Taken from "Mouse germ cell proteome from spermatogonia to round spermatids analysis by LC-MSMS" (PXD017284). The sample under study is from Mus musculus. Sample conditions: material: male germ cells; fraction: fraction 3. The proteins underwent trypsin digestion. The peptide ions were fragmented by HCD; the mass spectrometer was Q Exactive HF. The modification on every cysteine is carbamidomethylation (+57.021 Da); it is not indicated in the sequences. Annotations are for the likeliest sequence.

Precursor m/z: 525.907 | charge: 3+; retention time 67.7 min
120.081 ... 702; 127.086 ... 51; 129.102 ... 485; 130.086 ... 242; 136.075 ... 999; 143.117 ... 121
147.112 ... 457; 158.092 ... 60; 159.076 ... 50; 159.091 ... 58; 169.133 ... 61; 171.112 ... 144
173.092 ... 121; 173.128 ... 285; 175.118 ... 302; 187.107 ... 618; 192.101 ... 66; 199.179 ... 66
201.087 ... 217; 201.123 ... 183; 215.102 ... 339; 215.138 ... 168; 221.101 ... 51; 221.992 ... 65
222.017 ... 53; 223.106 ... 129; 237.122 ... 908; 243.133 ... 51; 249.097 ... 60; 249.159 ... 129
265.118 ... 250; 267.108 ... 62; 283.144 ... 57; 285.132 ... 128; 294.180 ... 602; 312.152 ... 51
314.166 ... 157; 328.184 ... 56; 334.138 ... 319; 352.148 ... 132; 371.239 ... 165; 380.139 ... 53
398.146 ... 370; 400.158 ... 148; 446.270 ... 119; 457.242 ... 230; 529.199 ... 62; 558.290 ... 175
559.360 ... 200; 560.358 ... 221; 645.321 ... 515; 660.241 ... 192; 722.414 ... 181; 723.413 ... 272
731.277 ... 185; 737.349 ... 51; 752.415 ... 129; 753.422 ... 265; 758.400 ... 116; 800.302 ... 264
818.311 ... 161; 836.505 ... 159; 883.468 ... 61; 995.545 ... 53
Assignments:
| m/z | ion |
|---|---|
| 136.075 | immonium Y |
| 237.122 | int. TY-28 |
| 120.081 | immonium F |
| 294.180 | y2 |
| 645.321 | y5 |
| 129.102 | y1-18 |
| 147.112 | y1 |
| 398.146 | b3 |
| 334.138 | int. FDA |
| 173.128 | int. SL-28 |
| 800.302 | b7-18 |
| 265.118 | int. TY |
| 130.086 | y1-17 |
| 457.242 | y3 |
| 660.241 | b5 |
| 731.277 | b6 |
| 201.123 | int. SL |
| 558.290 | y4 |
| 818.311 | b7 |
| 400.158 | int. HFD |
| 352.148 | int. STY |
| 285.132 | int. HF |
| 758.400 | y6 |
| 529.199 | int. EHFD |
| 267.108 | int. EH |
| 249.097 | int. EH-18 |
| 380.139 | b3-18 |
| 159.076 | int. AS |
Peptide call: MEHFDASLSTYFK, probability 99%
Chemical formula: C72H102N16O22S | Matched intensity: 62% | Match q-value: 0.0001 | Organism: Mus musculus | Precursor neutral mass: 1574.699 Da | Residues the ladder does not order: M1-H3, F4-D5